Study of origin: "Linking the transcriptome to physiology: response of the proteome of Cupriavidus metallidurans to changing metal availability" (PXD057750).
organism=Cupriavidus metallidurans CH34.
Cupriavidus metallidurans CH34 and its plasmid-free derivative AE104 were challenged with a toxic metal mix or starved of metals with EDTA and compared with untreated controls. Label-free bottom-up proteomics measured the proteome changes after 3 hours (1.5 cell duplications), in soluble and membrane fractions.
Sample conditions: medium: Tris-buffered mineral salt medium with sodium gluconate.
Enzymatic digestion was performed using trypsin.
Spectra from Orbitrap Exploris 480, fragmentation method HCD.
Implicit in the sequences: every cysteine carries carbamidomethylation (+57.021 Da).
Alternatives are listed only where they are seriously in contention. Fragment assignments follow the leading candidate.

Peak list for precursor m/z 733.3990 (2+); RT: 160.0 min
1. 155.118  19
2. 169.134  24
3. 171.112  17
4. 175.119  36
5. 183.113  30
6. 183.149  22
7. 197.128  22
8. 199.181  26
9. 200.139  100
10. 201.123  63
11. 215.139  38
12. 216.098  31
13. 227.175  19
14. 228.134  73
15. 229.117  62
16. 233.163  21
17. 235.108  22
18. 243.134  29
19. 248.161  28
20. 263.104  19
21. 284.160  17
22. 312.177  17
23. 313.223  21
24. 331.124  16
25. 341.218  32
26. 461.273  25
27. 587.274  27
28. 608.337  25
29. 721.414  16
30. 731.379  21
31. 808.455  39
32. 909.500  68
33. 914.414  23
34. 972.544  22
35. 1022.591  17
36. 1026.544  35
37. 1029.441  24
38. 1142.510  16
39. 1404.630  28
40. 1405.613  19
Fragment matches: y2+ +TK = 248.161 | y4+ +NV = 461.273 | y5+ +F = 608.337 | y6+ +L = 721.414 | y7+ +S = 808.455 | y8+ +T = 909.500 | y9+ +L = 1022.591 | b2+ +ID = 229.117 | a2+ = 201.123 | int. DTN = 331.124
Top hit: IDTNLTSLFNVTK, 0.99
PTMs: none; Chemical formula: C65H108N16O22; Theoretical neutral mass: 1464.7824 Da; Share of listed intensity explained: 30%; Bonds covered: 8 of 12; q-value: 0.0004; Protein: Acetoacetyl-CoA reductase (phaB, Q1LNN5); Organism: Cupriavidus metallidurans; Observed mass: 1464.783 Da; Cleavage: one end was not made by the enzyme; Order taken from the database: I1-D2, T3-N4, N10-V11, T12-K13